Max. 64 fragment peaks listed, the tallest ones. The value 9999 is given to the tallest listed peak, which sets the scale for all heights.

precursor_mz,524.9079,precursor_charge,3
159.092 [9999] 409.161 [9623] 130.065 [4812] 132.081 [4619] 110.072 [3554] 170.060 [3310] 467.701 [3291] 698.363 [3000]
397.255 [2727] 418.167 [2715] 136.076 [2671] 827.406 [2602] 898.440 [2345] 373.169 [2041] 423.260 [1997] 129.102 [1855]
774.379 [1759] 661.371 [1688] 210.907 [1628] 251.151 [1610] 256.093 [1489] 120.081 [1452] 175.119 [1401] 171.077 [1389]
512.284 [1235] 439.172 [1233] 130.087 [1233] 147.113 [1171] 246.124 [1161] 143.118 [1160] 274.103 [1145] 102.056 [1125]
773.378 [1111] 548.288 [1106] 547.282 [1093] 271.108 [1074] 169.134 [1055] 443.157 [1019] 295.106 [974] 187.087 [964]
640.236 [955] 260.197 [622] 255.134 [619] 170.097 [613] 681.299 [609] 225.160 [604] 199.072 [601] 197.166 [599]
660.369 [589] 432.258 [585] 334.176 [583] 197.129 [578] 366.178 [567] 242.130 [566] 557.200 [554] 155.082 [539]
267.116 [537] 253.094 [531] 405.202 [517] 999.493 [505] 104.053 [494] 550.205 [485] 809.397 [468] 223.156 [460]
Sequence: WTGDNTAEWDHLK
Probability correct: 99%
Formula: C70H97N19O23
Explained intensity: 36%
Bond coverage: 8 of 12
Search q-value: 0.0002
Protein match: Neutral alpha-glucosidase AB (GANAB, Q14697)
Species: Homo sapiens
Measured neutral mass: 1571.702 Da
Termini: one end was not made by the enzyme
Peak labels: 102.056 is imm(E), 110.072 is imm(H), 129.102 is y1-H2O, 130.087 is y1-NH3, 147.113 is y1, 159.092 is imm(W), 256.093 is int TGD-H2O, 260.197 is y2, 274.103 is int TGD, 366.178 is int DHL, 397.255 is y3, 405.202 is y6-H2O^2+, 439.172 is int WDH, 512.284 is y4, 557.200 is b5-NH3, 698.363 is y5, 809.397 is y6-H2O, 827.406 is y6, 898.440 is y7, 999.493 is y8

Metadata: Species of origin: Homo sapiens. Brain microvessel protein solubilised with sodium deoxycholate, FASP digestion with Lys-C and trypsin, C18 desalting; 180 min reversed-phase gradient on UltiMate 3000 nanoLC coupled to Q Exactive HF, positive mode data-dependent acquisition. Recorded for this sample: material: brain microvessels; extract: tryptic peptides (FASP). The digest was prepared with trypsin. Acquired on Q Exactive HF with HCD.